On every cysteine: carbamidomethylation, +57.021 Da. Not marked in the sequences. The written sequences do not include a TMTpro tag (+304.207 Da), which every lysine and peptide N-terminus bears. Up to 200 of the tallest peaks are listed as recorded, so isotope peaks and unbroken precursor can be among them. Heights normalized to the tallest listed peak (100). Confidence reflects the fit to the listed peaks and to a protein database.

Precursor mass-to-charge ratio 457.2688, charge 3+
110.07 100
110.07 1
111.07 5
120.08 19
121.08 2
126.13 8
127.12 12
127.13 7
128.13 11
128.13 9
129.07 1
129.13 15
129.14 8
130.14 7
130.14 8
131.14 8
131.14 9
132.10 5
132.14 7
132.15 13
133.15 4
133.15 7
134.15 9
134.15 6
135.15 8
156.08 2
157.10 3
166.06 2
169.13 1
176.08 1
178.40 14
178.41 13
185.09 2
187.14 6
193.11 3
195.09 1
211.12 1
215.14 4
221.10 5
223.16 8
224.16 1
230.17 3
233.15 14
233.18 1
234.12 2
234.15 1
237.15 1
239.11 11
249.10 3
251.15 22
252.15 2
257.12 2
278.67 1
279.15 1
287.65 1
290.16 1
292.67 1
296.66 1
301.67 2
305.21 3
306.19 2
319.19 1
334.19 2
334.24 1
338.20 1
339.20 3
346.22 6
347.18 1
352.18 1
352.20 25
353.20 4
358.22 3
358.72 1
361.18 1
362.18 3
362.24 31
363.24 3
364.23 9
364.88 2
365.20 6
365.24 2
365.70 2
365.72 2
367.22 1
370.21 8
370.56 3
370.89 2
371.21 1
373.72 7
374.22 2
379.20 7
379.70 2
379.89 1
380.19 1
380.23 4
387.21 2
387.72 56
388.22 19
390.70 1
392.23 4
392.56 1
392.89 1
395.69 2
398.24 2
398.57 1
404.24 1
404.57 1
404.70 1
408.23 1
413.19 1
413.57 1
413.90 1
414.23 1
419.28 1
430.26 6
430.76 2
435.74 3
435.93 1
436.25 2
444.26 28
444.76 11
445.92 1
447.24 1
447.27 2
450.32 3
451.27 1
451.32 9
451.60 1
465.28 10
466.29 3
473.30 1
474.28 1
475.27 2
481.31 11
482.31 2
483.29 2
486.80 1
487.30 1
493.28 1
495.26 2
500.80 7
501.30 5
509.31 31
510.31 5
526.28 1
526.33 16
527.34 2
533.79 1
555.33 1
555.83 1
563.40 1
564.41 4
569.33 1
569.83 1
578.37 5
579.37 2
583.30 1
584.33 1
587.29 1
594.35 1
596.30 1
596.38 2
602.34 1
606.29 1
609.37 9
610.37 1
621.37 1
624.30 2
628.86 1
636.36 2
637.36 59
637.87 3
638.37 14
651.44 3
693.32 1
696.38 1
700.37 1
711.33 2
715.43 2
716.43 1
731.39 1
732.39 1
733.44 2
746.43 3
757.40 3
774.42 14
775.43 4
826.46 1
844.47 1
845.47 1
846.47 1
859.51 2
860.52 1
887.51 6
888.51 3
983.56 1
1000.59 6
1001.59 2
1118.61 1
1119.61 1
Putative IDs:
1. GFQHLLHTL: almost certain, 99%
Formula: C58[13C]7H101N15[15N]2O15 | Error: +0.5 ppm | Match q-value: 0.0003 | Measured neutral mass: 1368.785 Da | Peptide ends: one end was not made by the enzyme
Identified fragments:
  233.15 y2
  370.21 y3
  483.29 y4
  596.38 y5
  733.44 y6
  367.22 y6++
  362.24 b1
  509.31 b2
  637.36 b3
  774.42 b4
  387.72 b4++
  887.51 b5
  444.26 b5++
  1000.59 b6
  500.80 b6++
  569.33 b7++
  215.14 y2-H2O
  352.20 y3-H2O
  465.28 y4-H2O
  578.37 y5-H2O
  715.43 y6-H2O
  358.22 y6-H2O++
  844.47 y7-NH3
  757.40 b4-NH3
  379.20 b4-NH3++
  435.74 b5-NH3++
  983.56 b6-NH3
  334.24 a1
  481.31 a2
  609.37 a3
  746.43 a4
  859.51 a5
  451.27 prec-H2O+++
  211.12 int(HT-CO)
  221.10 int(HT-H2O)
  223.16 int(HL-CO)
  239.11 int(HT)
  251.15 int(HL)
  364.23 int(HLL)
  413.19 int(FQH)
  110.07 immonium H
  120.08 immonium F
  305.21 whole tag
  126.13 tag reporter
  127.12 tag reporter
  127.13 tag reporter
  128.13 tag reporter
  128.13 tag reporter
  129.13 tag reporter
  129.14 tag reporter
  130.14 tag reporter
  130.14 tag reporter
  131.14 tag reporter
  131.14 tag reporter
  132.14 tag reporter
  132.15 tag reporter
  133.15 tag reporter
  133.15 tag reporter
  134.15 tag reporter
  134.15 tag reporter
  135.15 tag reporter
  111.07 immonium H M+1
  121.08 immonium F M+1
  224.16 int(HL-CO) M+1
  234.15 y2 M+1
  252.15 int(HL) M+1
  353.20 y3-H2O M+1
  358.72 y6-H2O++ M+1
  363.24 b1 M+1
  365.24 int(HLL) M+1
  371.21 y3 M+1
  379.70 b4-NH3++ M+1
  388.22 b4++ M+1
  436.25 b5-NH3++ M+1
  444.76 b5++ M+1
  466.29 y4-H2O M+1
  482.31 a2 M+1
  501.30 b6++ M+1
  510.31 b2 M+1
  569.83 b7++ M+1
  579.37 y5-H2O M+1
  610.37 a3 M+1
  638.37 b3 M+1
  716.43 y6-H2O M+1
  775.43 b4 M+1
  845.47 y7-NH3 M+1
  860.52 a5 M+1
  888.51 b5 M+1
  1001.59 b6 M+1

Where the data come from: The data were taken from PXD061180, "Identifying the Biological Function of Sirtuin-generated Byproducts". The sample was taken from Homo sapiens. Digestion was done with trypsin. The instrument was Orbitrap Fusion Lumos, and the fragmentation method was HCD.